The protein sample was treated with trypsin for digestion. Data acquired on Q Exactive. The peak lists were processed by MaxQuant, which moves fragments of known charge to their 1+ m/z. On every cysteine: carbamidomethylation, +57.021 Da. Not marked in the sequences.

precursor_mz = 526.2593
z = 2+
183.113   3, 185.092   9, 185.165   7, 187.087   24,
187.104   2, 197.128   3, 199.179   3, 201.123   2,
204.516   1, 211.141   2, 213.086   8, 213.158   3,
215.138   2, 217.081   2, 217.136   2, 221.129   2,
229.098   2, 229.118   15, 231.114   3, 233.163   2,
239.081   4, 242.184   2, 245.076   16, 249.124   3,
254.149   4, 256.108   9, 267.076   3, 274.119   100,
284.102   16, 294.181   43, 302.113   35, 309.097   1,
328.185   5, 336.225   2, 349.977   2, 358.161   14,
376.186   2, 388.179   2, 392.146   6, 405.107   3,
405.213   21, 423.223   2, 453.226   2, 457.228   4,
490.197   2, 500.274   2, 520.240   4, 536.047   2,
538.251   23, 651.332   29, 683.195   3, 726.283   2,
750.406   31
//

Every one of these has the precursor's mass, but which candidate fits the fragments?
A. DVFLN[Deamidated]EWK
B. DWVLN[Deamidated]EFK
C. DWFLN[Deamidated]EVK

B
b and y ions matched: 0 for A, 6 for B and 2 for C.

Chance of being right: 0.99
Peak annotations: 185.17 is int(VL-CO) | 201.12 is int(LN[Deamidated]-CO) | 213.16 is int(VL) | 217.08 is int(N[Deamidated]E-CO) | 229.12 is int(LN[Deamidated]) | 245.08 is int(N[Deamidated]E) | 274.12 is a2 | 284.10 is b2-H2O | 294.18 is y2 | 302.11 is b2 | 328.19 is int(VLN[Deamidated]) | 358.16 is int(LN[Deamidated]E) | 392.15 is int(N[Deamidated]EF) | 405.21 is y3-H2O | 423.22 is y3 | 457.23 is int(VLN[Deamidated]E) | 520.24 is y4-H2O | 538.25 is y4 | 651.33 is y5 | 750.41 is y6